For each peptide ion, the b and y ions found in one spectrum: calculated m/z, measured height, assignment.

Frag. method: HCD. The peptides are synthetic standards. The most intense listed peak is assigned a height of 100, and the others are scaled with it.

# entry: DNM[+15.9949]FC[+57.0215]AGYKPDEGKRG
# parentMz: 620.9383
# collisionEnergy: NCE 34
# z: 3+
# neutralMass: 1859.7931
mz | I(rel) | ion
----- | ----- | -----
230.077 | 22.0 | b2+
232.140 | 3.0 | y2+
360.235 | 2.0 | y3+
377.113 | 26.0 | b3+
379.693 | 33.0 | y7++
417.257 | 12.0 | y4+
443.741 | 17.0 | y8++
525.272 | 3.0 | y9++
546.299 | 28.0 | y5+
553.783 | 21.0 | y10++
589.302 | 43.0 | y11++
661.326 | 12.0 | y6+
669.317 | 55.0 | y12++
742.851 | 45.0 | y13++
758.379 | 100.0 | y7+
816.369 | 12.0 | y14++
886.474 | 11.0 | y8+
1049.537 | 3.0 | y9+
1106.559 | 8.0 | y10+
1177.596 | 5.0 | y11+

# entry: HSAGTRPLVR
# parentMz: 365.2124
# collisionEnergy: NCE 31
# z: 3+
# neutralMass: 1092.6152
mz | I(rel) | ion
----- | ----- | -----
175.119 | 31.0 | y1+
225.098 | 10.3 | b2+
242.666 | 3.4 | y4++
274.187 | 2.3 | y2+
305.656 | 3.4 | b6++
387.271 | 1.1 | y3+
399.751 | 3.4 | y7++
410.725 | 4.6 | b8++
435.269 | 21.8 | y8++
460.259 | 8.0 | b9++
478.785 | 100.0 | y9++
484.324 | 23.0 | y4+

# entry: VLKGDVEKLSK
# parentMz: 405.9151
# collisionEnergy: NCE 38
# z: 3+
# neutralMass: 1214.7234
mz | I(rel) | ion
----- | ----- | -----
147.113 | 69.0 | y1+
234.145 | 100.0 | y2+
347.229 | 47.0 | y3+
475.324 | 43.0 | y4+
502.293 | 25.0 | y9++
513.303 | 16.0 | b5+
604.366 | 35.0 | y5+
703.435 | 14.0 | y6+
875.483 | 74.0 | y8+
1003.578 | 10.0 | y9+

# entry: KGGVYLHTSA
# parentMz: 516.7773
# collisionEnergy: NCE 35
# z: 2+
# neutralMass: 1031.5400
mz | I(rel) | ion
----- | ----- | -----
177.087 | 30.2 | y2+
186.124 | 13.2 | b2+
243.145 | 7.6 | b3+
278.135 | 20.8 | y3+
342.214 | 9.4 | b4+
378.214 | 100.0 | b7++
415.194 | 49.1 | y4+
428.737 | 62.3 | b8++
472.253 | 35.9 | b9++
505.277 | 15.1 | b5+
528.278 | 11.3 | y5+
618.361 | 86.8 | b6+
691.341 | 13.2 | y6+
755.420 | 47.2 | b7+
847.431 | 7.6 | y8+
856.468 | 3.8 | b8+
904.452 | 32.1 | y9+

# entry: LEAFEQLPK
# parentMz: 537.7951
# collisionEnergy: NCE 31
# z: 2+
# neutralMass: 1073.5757
mz | I(rel) | ion
----- | ----- | -----
147.113 | 22.0 | y1+
243.134 | 83.0 | b2+
244.166 | 47.0 | y2+
314.171 | 17.0 | b3+
357.250 | 10.0 | y3+
381.213 | 4.0 | y6++
416.732 | 1.0 | y7++
461.239 | 1.0 | b4+
481.253 | 2.0 | y8++
485.308 | 10.0 | y4+
614.351 | 21.0 | y5+
718.341 | 6.0 | b6+
761.419 | 28.0 | y6+
832.456 | 100.0 | y7+
961.499 | 24.0 | y8+

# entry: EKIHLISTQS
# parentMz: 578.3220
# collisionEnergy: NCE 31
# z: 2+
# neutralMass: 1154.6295
mz | I(rel) | ion
----- | ----- | -----
106.050 | 30.0 | y1+
234.108 | 80.0 | y2+
258.145 | 9.0 | b2+
335.156 | 24.0 | y3+
367.732 | 6.0 | b6++
371.229 | 30.0 | b3+
411.248 | 11.0 | b7++
422.188 | 19.0 | y4+
461.771 | 30.0 | b8++
508.288 | 67.0 | b4+
525.801 | 39.0 | b9++
535.272 | 7.0 | y5+
621.372 | 74.0 | b5+
648.356 | 6.0 | y6+
734.456 | 100.0 | b6+
785.415 | 17.0 | y7+
821.488 | 36.0 | b7+
898.499 | 8.0 | y8+
922.536 | 43.0 | b8+
1050.594 | 9.0 | b9+

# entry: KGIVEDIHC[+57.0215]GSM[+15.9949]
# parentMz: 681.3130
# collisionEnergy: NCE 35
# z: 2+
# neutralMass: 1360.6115
mz | I(rel) | ion
----- | ----- | -----
166.053 | 93.2 | y1+
186.124 | 52.3 | b2+
253.085 | 63.7 | y2+
299.208 | 81.9 | b3+
310.107 | 25.0 | y3+
398.276 | 54.6 | b4+
446.748 | 45.4 | b8++
470.137 | 90.9 | y4+
526.763 | 34.1 | b9++
527.319 | 20.5 | b5+
555.274 | 31.8 | b10++
598.790 | 27.3 | b11++
607.196 | 100.0 | y5+
642.346 | 68.2 | b6+
720.280 | 43.2 | y6+
755.430 | 56.8 | b7+
835.307 | 22.7 | y7+
892.489 | 63.7 | b8+
964.350 | 31.8 | y8+
1052.519 | 9.1 | b9+
1063.418 | 31.8 | y9+
1109.541 | 4.5 | b10+
1176.502 | 6.8 | y10+
1196.573 | 6.8 | b11+
1233.524 | 22.7 | y11+

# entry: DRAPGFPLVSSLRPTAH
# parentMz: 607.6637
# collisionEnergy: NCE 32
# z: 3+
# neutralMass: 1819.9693
mz | I(rel) | ion
----- | ----- | -----
156.077 | 75.0 | y1+
227.114 | 6.0 | y2+
249.127 | 1.0 | b5++
272.135 | 2.0 | b2+
322.661 | 7.0 | b6++
343.172 | 3.0 | b3+
371.188 | 50.0 | b7++
391.219 | 3.0 | y7++
425.214 | 9.0 | y4+
427.730 | 8.0 | b8++
434.735 | 10.0 | y8++
477.264 | 6.0 | b9++
484.270 | 16.0 | y9++
497.247 | 11.0 | b5+
520.780 | 3.0 | b10++
581.315 | 7.0 | y5+
589.338 | 16.0 | y11++
644.315 | 100.0 | b6+
694.399 | 7.0 | y6+
698.888 | 10.0 | b13++
739.909 | 3.0 | y14++
775.428 | 1.0 | y15++
781.432 | 17.0 | y7+
797.939 | 11.0 | b15++
833.457 | 46.0 | b16++
854.452 | 41.0 | b8+
868.464 | 73.0 | y8+
953.520 | 4.0 | b9+
967.532 | 33.0 | y9+
1080.616 | 8.0 | y10+
1177.669 | 4.0 | y11+

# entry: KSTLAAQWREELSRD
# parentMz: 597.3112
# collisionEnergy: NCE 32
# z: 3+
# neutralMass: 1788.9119
mz | I(rel) | ion
----- | ----- | -----
134.045 | 1.0 | y1+
216.134 | 3.0 | b2+
490.262 | 2.0 | y4+
545.767 | 2.0 | y8++
609.797 | 2.0 | y9++
619.305 | 2.0 | y5+
645.315 | 11.0 | y10++
680.834 | 27.0 | y11++
737.376 | 18.0 | y12++
748.347 | 2.0 | y6+
787.900 | 46.0 | y13++
831.416 | 100.0 | y14++

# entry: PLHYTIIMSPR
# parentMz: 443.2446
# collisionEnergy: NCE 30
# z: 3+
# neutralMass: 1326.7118
mz | I(rel) | ion
----- | ----- | -----
175.119 | 12.0 | y1+
256.137 | 2.0 | b4++
272.172 | 9.0 | y2+
306.661 | 12.0 | b5++
348.203 | 13.0 | b3+
359.204 | 35.0 | y3+
490.244 | 100.0 | y4+
511.266 | 8.0 | b4+
603.328 | 53.0 | y5+
612.314 | 24.0 | b5+
615.837 | 4.0 | y10++
716.412 | 7.0 | y6+
725.398 | 16.0 | b6+
817.460 | 2.0 | y7+
838.482 | 3.0 | b7+

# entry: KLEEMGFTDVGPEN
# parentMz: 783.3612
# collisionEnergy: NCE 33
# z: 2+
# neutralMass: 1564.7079
mz | I(rel) | ion
----- | ----- | -----
133.061 | 41.0 | y1+
242.186 | 8.0 | b2+
262.103 | 6.0 | y2+
359.156 | 100.0 | y3+
371.229 | 12.0 | b3+
416.178 | 70.0 | y4+
500.271 | 9.0 | b4+
515.246 | 11.0 | y5+
631.312 | 16.0 | b5+
688.333 | 10.0 | b6+
835.402 | 15.0 | b7+
936.450 | 7.0 | b8+
1051.476 | 38.0 | b9+
1150.545 | 17.0 | b10+
1207.566 | 17.0 | b11+

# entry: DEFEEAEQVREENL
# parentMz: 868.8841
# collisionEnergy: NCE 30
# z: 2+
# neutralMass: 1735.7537
mz | I(rel) | ion
----- | ----- | -----
132.102 | 4.0 | y1+
245.077 | 100.0 | b2+
246.145 | 15.0 | y2+
392.145 | 36.0 | b3+
521.188 | 25.0 | b4+
650.230 | 13.0 | b5+
660.331 | 75.0 | y5+
681.794 | 3.0 | b11++
721.268 | 12.0 | b6+
759.400 | 43.0 | y6+
850.310 | 7.0 | b7+
887.458 | 43.0 | y7+
978.369 | 5.0 | b8+
1016.501 | 57.0 | y8+
1077.437 | 5.0 | b9+
1087.538 | 68.0 | y9+
1216.580 | 54.0 | y10+
1233.538 | 11.0 | b10+
1345.623 | 30.0 | y11+
1362.581 | 6.0 | b11+
1491.623 | 12.0 | b12+